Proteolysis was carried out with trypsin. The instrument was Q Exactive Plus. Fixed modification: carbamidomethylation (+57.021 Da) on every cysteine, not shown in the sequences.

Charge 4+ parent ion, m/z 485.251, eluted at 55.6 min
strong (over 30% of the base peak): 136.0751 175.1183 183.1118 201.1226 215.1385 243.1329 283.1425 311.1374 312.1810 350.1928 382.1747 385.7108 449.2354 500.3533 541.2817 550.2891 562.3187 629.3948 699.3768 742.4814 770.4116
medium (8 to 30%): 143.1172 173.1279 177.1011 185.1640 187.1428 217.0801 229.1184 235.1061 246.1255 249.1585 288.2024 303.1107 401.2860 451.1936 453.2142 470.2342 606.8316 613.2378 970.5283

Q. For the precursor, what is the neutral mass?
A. In daltons, 1936.975, from (m/z − 1.00728) × 4.

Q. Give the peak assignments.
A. 175.12 (y1 +R), 449.24 (y3 +HH), 562.32 (y4 +L), 699.38 (y5 +H), 350.19 (y5^2), 770.41 (y6 +A), 385.71 (y6^2), 970.53 (y8 +SL), 550.29 (y9^2 +E), 606.83 (y10^2 +L), 311.14 (b2 +FY), 382.17 (b3 +A), 453.21 (b4 +A), 613.24 (b5 +C), 541.28 (y9-18^2), 283.14 (a2), 173.13 (int. SL-28), 183.11 (int. SL-18), 201.12 (int. SL), 215.14 (int. LE-28), 217.08 (int. ES), 235.11 (int. YA), 243.13 (int. LE), 303.11 (int. AAC), 136.08 (imm Y)

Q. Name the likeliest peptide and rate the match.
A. FYAACILESLAHLHHR, very strong, 99%

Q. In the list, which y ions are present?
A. y1, y3, y4, y5, y6, y8, y9 and y10.

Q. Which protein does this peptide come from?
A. Uncharacterized protein (PTTT1_LOCUS3872, A0A8J9X0I1), residues 112 to 127.

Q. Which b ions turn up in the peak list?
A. b2, b3, b4 and b5.